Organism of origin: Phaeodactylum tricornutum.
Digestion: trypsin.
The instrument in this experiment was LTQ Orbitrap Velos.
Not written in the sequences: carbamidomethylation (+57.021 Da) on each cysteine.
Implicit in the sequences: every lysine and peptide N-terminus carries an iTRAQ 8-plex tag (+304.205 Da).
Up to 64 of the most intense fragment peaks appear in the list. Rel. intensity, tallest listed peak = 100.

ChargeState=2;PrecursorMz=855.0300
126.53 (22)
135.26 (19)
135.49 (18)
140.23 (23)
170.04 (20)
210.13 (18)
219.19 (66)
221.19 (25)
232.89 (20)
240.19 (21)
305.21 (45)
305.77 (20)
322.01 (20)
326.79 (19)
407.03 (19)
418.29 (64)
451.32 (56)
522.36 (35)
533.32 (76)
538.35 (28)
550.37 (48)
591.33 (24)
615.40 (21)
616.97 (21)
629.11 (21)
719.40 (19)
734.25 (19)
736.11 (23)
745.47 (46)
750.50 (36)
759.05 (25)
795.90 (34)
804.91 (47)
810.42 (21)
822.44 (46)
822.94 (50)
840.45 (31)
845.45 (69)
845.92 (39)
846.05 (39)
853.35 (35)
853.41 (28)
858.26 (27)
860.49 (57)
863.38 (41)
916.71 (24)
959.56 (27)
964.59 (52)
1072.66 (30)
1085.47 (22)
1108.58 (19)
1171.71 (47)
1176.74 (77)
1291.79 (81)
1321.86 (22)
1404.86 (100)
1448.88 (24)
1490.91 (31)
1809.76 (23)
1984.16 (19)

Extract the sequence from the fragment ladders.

The precursor ion (m/z 855.0300, charge 2+) has a neutral mass of 1708.045 Da.

Reading from the C-terminal end, the y series starts at water plus a proton (19.018):
y1 451.32: +432.30 = K(+304.21)
y2 538.35: +87.03 = S
y4 750.50: +212.15 = a gap, perhaps L/I + V
y6 964.59: +214.09 = a gap, perhaps D + V
y8 1176.74: +212.15 = a gap, perhaps L/I + V
From: last y ion; to: whole peptide (MH+); difference: 532.31 = a gap, perhaps D + L/I, or E + V, or M + P, after taking off the terminal +304.21

The b series is read from the N-terminus and starts from a proton (1.007):
b1 418.29: +417.28 = L/I with the terminal +304.21
b2 533.32: +115.03 = D
b4 745.47: +212.15 = a gap, perhaps L/I + V
b5 860.49: +115.02 = D
b6 959.56: +99.07 = V
b7 1072.66: +113.10 = L/I
b8 1171.71: +99.05 = V
Subtracting water and the last b ion from MH+: 519.33 = a gap, perhaps K(+304.21) + S

Partial sequence: LD{212.15}DVLVSK. Read L as L or I.

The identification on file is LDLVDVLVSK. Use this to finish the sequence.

212.15 Da is LV, whose residues add up to 212.152.
Whole peptide: calculated 1708.060 Da, measured 1708.045.

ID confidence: confident, 99%
Assigned peaks: 305.21 is cleaved tag | 418.29 is b1 | 451.32 is y1 | 533.32 is b2 | 538.35 is y2 | 745.47 is b4 | 750.50 is y4 | 860.49 is b5 | 959.56 is b6 | 964.59 is y6 | 1072.66 is b7 | 1171.71 is b8 | 1176.74 is y8 | 1291.79 is y9